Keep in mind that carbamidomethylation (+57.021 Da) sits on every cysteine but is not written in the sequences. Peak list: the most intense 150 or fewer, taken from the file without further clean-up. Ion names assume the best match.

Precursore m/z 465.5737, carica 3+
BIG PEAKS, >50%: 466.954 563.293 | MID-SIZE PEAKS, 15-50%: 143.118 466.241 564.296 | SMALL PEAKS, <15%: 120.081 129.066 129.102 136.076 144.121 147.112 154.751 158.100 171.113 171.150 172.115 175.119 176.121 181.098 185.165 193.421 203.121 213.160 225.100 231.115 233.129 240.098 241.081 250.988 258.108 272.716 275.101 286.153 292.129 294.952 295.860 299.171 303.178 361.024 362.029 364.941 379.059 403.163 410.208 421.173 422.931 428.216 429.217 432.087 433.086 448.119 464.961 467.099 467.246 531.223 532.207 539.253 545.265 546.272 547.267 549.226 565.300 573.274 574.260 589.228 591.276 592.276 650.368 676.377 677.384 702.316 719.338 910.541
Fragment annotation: 175.12: y1 +R, 303.18: y2 +Q, 563.29: y4 +PY, 676.38: y5 +L, 171.11: b2 +GL, 299.17: b3 +Q, 428.22: b4 +E, 591.28: b5 +Y, 719.34: b6 +Q, 286.15: y2-17, 546.27: y4-17, 410.21: b4-18, 573.27: b5-18, 702.32: b6-17, 143.12: a2, 240.10: QE-18 internal, 258.11: QE internal, 292.13: YQ internal, 403.16: QEY-18 internal, 421.17: QEY internal, 136.08: imm. Y, 144.12: a2 isotope, 172.12: b2 isotope, 176.12: y1 isotope, 429.22: b4 isotope, 564.30: y4 isotope, 565.30: y4 2nd isotope, 592.28: b5 isotope, 677.38: y5 isotope
Assignment: GLQEYQLPYQR (99%)
Modified residues: none; Calculated mass: 1393.6990 Da; Mass error: +0.2 ppm; Intensity explained: 57%; Protein's organism: Homo sapiens; Order taken from the database: G1-L2, P8-Y9

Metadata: The sample was sourced from Homo sapiens. Cleavage enzyme: trypsin. The experiment used HCD for fragmentation.